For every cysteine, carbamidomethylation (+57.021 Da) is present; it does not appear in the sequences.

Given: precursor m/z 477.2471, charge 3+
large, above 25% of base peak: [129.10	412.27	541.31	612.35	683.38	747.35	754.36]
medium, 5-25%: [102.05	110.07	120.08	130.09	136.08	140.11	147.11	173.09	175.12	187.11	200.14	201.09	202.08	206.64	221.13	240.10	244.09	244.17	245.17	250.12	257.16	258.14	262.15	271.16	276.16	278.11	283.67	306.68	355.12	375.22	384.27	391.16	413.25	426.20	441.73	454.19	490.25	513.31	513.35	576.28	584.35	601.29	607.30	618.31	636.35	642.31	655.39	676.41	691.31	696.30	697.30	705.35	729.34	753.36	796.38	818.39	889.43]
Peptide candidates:
#1 RAK[Propionyl]EAAEQDVEK, probability 0.90
Modifications: propionylation on K3 | Chemical formula: C59H100N18O23 | Precursor mass error: -1.0 ppm | Intensity explained: 62% | Cleavages seen: 9 of 11 | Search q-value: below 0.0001 | Measured neutral mass: 1428.719 Da
Peak annotations: 147.11 y1 +K, 276.16 y2 +E, 375.22 y3 +V, 490.25 y4 +D, 618.31 y5 +Q, 747.35 y6 +E, 818.39 y7 +A, 889.43 y8 +A, 412.27 b3 +RAK[Propionyl], 206.64 b3^2, 541.31 b4 +E, 271.16 b4^2, 612.35 b5 +A, 306.68 b5^2, 683.38 b6 +A, 642.31 b11^2, 129.10 y1-18, 130.09 y1-17, 258.14 y2-18, 601.29 y5-17, 729.34 y6-18, 262.15 b4-18^2, 384.27 a3, 513.31 a4, 584.35 a5, 655.39 a6, 173.09 internal-EA-28, 201.09 internal-EA, 244.09 internal-QD, 102.05 imm. E

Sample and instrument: Species listed for the study: Escherichia coli and Homo sapiens. The digestion used trypsin. Fragment spectra were generated by HCD and measured on Orbitrap Eclipse.